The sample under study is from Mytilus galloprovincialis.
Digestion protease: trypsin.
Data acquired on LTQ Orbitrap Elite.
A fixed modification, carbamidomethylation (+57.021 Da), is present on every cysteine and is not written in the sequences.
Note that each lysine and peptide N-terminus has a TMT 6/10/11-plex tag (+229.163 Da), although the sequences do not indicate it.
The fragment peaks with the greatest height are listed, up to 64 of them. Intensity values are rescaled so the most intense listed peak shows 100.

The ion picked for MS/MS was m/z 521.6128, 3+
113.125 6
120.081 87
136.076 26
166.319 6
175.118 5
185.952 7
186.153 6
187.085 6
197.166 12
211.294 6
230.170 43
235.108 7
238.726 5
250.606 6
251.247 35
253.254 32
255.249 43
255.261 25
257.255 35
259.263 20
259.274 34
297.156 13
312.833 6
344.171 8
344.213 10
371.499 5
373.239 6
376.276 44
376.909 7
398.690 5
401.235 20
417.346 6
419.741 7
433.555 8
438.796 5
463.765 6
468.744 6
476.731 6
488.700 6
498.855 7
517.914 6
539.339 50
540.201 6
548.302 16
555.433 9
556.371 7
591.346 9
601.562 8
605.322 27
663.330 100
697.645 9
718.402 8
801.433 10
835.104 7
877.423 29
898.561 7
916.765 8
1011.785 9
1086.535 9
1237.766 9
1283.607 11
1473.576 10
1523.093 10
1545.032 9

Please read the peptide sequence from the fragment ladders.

The precursor has m/z 521.6128 and charge 3+, which gives a neutral mass of 1561.817 Da.

y ladder from the C-terminus, baseline water + proton = 19.018:
y1 376.276: +357.258 = K(+229.16)
y2 539.339: +163.063 = Y
y4 801.433: +262.094 = tentatively D + F, or M + M, order unknown
Subtracting the last y ion from MH+: 761.39 = unidentified residues

The b series is read from the N-terminus and starts from a proton (1.007):
b1 344.213: +343.206 = N with the terminal +229.16
b2 401.235: +57.022 = G
b3 548.302: +147.067 = F
b4 663.330: +115.028 = D
b6 877.423: +214.093 = tentatively D + V, order unknown
What is left from the last b ion to MH+ less water: 667.39 = unidentified residues

From b 663.330, y 801.433 and the neutral mass: 99.07 = V
From b 877.423, y 801.433 and the neutral mass: 115.02 = D
From b 877.423, y 539.339 and the neutral mass: 147.07 = F

The spectrum matches NGFDVDFYK, whose calculated mass is 1561.818 Da.

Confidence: 0.99
Ion assignments: 120.081 (imm. F); 136.076 (imm. Y); 230.170 (intact tag); 344.213 (b1); 373.239 (a2); 376.276 (y1); 401.235 (b2); 539.339 (y2); 548.302 (b3); 663.330 (b4); 801.433 (y4); 877.423 (b6)